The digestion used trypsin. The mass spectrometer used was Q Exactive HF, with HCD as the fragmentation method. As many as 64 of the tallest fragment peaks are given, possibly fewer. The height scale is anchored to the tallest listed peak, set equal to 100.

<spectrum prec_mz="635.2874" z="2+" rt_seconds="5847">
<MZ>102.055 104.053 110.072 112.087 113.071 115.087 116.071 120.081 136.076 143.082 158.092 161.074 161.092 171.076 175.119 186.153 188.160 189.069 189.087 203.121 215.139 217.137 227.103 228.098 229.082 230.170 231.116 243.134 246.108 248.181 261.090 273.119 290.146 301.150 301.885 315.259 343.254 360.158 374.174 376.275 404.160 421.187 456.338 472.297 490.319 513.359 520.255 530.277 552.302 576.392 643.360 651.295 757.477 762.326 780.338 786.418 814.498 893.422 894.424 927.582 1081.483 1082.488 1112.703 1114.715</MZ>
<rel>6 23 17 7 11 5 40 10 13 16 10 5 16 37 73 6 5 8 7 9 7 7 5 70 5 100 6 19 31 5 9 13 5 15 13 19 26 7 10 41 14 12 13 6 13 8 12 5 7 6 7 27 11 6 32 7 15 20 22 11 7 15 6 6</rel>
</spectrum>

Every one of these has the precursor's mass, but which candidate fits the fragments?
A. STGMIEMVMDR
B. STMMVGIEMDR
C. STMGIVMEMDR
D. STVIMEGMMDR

A - STGMIEMVMDR. Matched b and y ion counts: 10 for A, 5 for B, 7 for C and 5 for D.

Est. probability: 99%
What each peak is: imm E 102.055 | imm M 104.053 | imm R-NH3 112.087 | y1-NH3 158.092 | int. GM-CO 161.074 | a2 161.092 | b2-H2O 171.076 | y1 175.119 | int. GM 189.069 | b2 189.087 | int. MV-CO 203.121 | int. IE-CO 215.139 | b3-H2O 228.098 | int. MV 231.116 | int. IE 243.134 | b3 246.108 | int. EM 261.090 | y2-NH3 273.119 | y2 290.146 | int. EMV 360.158 | int. MIE 374.174 | y3-NH3 404.160 | y3 421.187 | y4 520.255 | y5 651.295 | y6-H2O 762.326 | y6 780.338 | y7 893.422 | y7 iso1 894.424 | y9 1081.483